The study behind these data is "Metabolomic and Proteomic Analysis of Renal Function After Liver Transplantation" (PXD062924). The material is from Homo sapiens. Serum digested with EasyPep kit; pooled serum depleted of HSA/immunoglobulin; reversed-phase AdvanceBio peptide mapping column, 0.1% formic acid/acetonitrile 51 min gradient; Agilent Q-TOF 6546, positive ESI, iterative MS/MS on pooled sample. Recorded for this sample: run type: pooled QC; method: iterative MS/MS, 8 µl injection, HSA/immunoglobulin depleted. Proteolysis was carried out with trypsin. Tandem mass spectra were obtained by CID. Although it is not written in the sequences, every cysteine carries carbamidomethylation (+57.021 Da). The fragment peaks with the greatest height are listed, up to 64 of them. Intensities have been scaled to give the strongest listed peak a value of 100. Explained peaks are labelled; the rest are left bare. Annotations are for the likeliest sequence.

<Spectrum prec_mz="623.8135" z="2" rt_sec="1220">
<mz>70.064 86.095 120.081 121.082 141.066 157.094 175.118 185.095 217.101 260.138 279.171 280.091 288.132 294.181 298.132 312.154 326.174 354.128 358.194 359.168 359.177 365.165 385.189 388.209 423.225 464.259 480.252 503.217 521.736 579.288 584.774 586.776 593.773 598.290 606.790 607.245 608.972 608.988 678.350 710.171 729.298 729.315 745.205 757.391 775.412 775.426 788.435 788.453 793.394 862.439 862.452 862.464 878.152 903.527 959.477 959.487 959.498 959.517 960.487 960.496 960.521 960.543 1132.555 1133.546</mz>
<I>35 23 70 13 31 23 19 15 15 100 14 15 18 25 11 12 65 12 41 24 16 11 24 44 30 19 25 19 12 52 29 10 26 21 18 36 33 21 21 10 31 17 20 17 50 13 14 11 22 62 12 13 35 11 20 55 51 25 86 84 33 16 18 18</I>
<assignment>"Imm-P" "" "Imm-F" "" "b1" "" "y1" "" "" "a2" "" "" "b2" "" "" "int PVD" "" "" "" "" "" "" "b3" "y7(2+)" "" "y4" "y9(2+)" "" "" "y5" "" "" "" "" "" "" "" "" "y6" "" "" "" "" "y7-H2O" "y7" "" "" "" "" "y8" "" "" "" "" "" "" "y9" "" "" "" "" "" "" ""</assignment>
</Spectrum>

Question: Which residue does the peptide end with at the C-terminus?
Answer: Residue: arginine (R).

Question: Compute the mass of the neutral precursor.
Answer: Neutral mass = 2 × (m/z − 1.00728) = 1245.612 Da.

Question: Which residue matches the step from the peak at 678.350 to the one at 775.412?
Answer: Gap 97.062: proline (P), residue mass 97.053.

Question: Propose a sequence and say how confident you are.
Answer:
#1 (+26)-NFPSPVDAAFR, probability 0.85